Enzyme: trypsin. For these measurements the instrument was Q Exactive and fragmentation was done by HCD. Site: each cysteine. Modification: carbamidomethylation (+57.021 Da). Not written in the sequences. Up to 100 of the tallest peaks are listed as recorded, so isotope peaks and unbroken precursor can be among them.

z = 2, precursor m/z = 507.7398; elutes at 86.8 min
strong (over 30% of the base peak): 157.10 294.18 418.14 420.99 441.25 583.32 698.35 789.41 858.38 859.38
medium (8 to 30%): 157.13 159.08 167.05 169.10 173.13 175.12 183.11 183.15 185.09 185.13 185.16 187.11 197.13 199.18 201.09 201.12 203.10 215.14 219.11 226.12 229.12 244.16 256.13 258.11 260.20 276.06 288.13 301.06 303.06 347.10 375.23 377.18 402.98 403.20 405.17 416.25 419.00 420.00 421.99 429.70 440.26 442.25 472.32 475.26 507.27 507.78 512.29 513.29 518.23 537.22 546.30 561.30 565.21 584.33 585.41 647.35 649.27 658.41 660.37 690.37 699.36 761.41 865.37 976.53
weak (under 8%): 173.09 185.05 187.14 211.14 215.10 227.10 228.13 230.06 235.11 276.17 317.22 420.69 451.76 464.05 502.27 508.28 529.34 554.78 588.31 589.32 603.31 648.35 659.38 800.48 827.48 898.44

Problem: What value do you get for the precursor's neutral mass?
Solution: 1013.465 Da, obtained as 2 × (m/z − 1.00728).

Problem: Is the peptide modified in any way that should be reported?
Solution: None to report.

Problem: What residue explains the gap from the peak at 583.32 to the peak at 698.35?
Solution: They sit 115.03 apart, and that matches aspartate (D) (residue mass 115.03).

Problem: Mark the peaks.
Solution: {"157.10": "b2+", "258.11": "int DAA", "276.17": "y2-H2O+", "294.18": "y2+", "347.10": "int CDA", "405.17": "int DAAF", "418.14": "int CDAA", "420.69": "y7-H2O++", "429.70": "y7++", "441.25": "y3+", "442.25": "y3+ M+1", "512.29": "y4+", "513.29": "y4+ M+1", "583.32": "y5+", "584.33": "y5+ M+1", "698.35": "y6+", "858.38": "y7+", "859.38": "y7+ M+1"}

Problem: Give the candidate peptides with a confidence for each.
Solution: GVCDAAFFK (confident, 99%)

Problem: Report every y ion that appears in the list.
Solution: y2, y3, y4, y5, y6 and y7.